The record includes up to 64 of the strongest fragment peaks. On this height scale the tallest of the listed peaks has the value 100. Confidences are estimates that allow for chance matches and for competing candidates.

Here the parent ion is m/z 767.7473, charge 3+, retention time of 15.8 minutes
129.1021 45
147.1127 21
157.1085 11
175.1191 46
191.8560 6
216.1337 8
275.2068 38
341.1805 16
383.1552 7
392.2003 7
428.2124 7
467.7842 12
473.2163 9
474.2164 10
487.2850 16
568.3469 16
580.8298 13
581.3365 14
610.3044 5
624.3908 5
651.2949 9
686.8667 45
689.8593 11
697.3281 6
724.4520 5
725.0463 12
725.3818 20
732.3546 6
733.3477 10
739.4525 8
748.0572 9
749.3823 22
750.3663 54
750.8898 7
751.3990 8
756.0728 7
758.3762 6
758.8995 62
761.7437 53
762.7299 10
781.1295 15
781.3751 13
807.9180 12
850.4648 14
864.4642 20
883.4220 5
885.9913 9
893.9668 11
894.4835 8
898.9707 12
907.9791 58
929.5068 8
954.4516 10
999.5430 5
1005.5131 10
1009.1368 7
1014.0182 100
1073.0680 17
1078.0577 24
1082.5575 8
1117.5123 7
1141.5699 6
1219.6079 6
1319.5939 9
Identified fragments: 147.1127: y1 +K, 275.2068: y2 +K, 487.2850: y4 +PD, 929.5068: y8, 1141.5699: y10 +PD, 1073.0680: y20++, 624.3908: b6, 467.7842: b9++ +PGR, 580.8298: b11++ +PE, 686.8667: b13++ +PD, 750.8898: b14++ +Q, 807.9180: b15++ +N, 864.4642: b16++ +I, 907.9791: b17++ +S, 1014.0182: b19++ +PD, 1078.0577: b20++ +K, 129.1021: y1-H2O, 898.9707: b17-H2O++, 1005.5131: b19-NH3++, 761.7437: p-H2O+++, 341.1805: PDK internal, 428.2124: SPDK internal, 581.3365: b11++ 13C
Candidate: RPAVSLPGRPEPDQNISPDKK
Probability correct: 99%
Elemental formula: C99H165N31O32
Mass error: -1.6 ppm
Bond coverage: 11 of 20
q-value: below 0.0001
Organism: Akkermansia muciniphila

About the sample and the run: Source organism: Akkermansia muciniphila ATCC BAA-835. The sample: strain: MucT (ATCC BAA-835); material: cells; medium: basal medium; treatment: vehicle control; time: 12 h. Proteolytic enzyme: trypsin. The peptide ions were fragmented by HCD; the mass spectrometer was Orbitrap Exploris 480.